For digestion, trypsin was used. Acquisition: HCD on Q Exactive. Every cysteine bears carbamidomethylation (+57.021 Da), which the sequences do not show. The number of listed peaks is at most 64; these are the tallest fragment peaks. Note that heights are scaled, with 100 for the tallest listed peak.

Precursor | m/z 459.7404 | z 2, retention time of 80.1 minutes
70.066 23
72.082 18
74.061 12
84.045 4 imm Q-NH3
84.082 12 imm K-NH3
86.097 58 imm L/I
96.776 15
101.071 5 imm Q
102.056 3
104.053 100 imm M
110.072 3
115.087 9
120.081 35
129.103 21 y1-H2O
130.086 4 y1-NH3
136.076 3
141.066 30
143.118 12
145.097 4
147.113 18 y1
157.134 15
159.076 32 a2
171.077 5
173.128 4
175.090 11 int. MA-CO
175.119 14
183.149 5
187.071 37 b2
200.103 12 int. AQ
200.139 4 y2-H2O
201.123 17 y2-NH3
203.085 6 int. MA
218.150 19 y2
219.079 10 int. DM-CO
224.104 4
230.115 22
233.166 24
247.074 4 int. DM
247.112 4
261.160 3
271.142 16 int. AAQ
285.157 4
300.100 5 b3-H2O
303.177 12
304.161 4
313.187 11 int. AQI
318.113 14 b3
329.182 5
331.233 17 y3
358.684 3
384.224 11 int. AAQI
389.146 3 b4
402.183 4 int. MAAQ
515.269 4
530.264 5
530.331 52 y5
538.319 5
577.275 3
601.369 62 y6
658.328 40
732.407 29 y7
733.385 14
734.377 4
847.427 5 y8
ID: ADMAAQIAK (prob. 99%)
Mods: none
Chemical formula: C38H67N11O13S
Share of listed intensity explained: 62%
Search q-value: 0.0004